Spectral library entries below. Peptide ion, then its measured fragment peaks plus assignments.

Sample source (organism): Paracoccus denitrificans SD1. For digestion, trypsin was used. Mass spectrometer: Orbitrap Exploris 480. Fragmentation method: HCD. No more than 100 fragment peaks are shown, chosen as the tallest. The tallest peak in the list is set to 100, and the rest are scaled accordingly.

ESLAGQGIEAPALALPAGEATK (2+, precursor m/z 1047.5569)
[147.113] 8 (y1)
[156.077] 19
[164.082] 4
[186.087] 4
[207.087] 3
[225.098] 59
[235.082] 10
[237.133] 5
[243.108] 3 (internal GQG)
[253.093] 63
[257.124] 4 (internal AGQ)
[278.153] 7
[311.171] 3
[312.154] 17 (b3-H2O)
[319.198] 5 (y3)
[324.166] 10
[328.193] 4
[330.165] 12 (b3)
[334.151] 11
[349.190] 14
[352.161] 43
[353.212] 5
[383.191] 7 (b4-H2O)
[401.200] 6 (b4)
[421.183] 10
[426.199] 3 (internal PAGEA)
[427.229] 4
[439.189] 13
[440.212] 8 (b5-H2O)
[457.239] 6
[464.216] 19
[466.303] 4 (internal PALAL)
[496.250] 3
[505.260] 6 (y5)
[522.229] 3
[527.246] 4 (internal PAGEAT)
[532.212] 8
[540.239] 6
[550.225] 32
[556.273] 5
[563.285] 18
[568.233] 34
[586.280] 7 (b6)
[587.276] 3
[625.295] 17 (b7-H2O)
[626.288] 6
[635.315] 4
[643.306] 9 (b7)
[653.325] 7
[655.338] 6 (y7-H2O)
[663.309] 11
[673.351] 100 (y7)
[676.367] 11
[681.320] 42
[709.808] 4
[738.389] 10
[756.390] 6 (b8)
[786.438] 23 (y8)
[805.412] 6
[816.387] 4
[826.376] 5
[827.390] 4
[836.489] 3
[844.383] 15
[851.384] 4
[857.473] 20 (y9)
[867.416] 6 (b9-H2O)
[876.451] 13
[885.427] 5 (b9)
[891.485] 3
[927.421] 7
[938.454] 8 (b10-H2O)
[945.434] 7
[956.468] 8 (b10)
[970.556] 8 (y10)
[991.468] 6
[992.491] 4
[998.455] 9
[1016.465] 7
[1038.500] 6
[1038.992] 13
[1041.595] 4 (y11)
[1078.507] 21
[1138.646] 92 (y12)
[1149.546] 20
[1209.685] 32 (y13)
[1250.594] 30
[1320.713] 5 (y14-H2O)
[1338.726] 41 (y14)
[1413.657] 56
[1418.612] 8
[1451.815] 8 (y15)
[1452.790] 5
[1508.833] 27 (y16)
[1526.744] 21
[1655.789] 9
[1656.768] 9
[1693.915] 7 (y18)
[1742.818] 32
[1841.879] 11
Conf.: confident, 99%

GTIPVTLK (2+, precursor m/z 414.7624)
[60.045] 1
[61.930] 2
[69.071] 2
[70.066] 12 (Imm-P)
[72.081] 3 (Imm-V)
[74.061] 2 (Imm-T)
[84.081] 2 (Imm-K-NH3)
[86.061] 2
[86.097] 100 (Imm-L/I)
[91.058] 1
[110.072] 3
[113.071] 4
[120.081] 2
[129.102] 4 (y1-H2O)
[130.086] 1 (y1-NH3)
[131.082] 9 (a2)
[141.066] 4 (b2-H2O)
[147.113] 6 (y1)
[157.097] 2
[159.076] 8 (b2)
[169.097] 1
[169.133] 3 (internal PV-CO)
[175.119] 1
[183.149] 2 (internal IP-CO)
[187.144] 3 (internal TI-CO)
[197.128] 4 (internal PV)
[201.123] 1 (internal VT)
[211.144] 2 (internal IP)
[215.139] 1 (internal TI)
[226.155] 5
[254.150] 12 (b3-H2O)
[260.197] 3 (y2)
[279.186] 11 (y5++)
[280.165] 2 (internal PVT-H2O)
[298.176] 7 (internal PVT)
[335.728] 2 (y6++)
[344.975] 1
[361.244] 9 (y3)
[383.263] 2
[393.250] 3
[411.259] 4 (internal TIPV)
[460.313] 3 (y4)
[539.354] 2 (y5-H2O)
[557.365] 46 (y5)
[670.449] 5 (y6)
Conf.: confident, 99%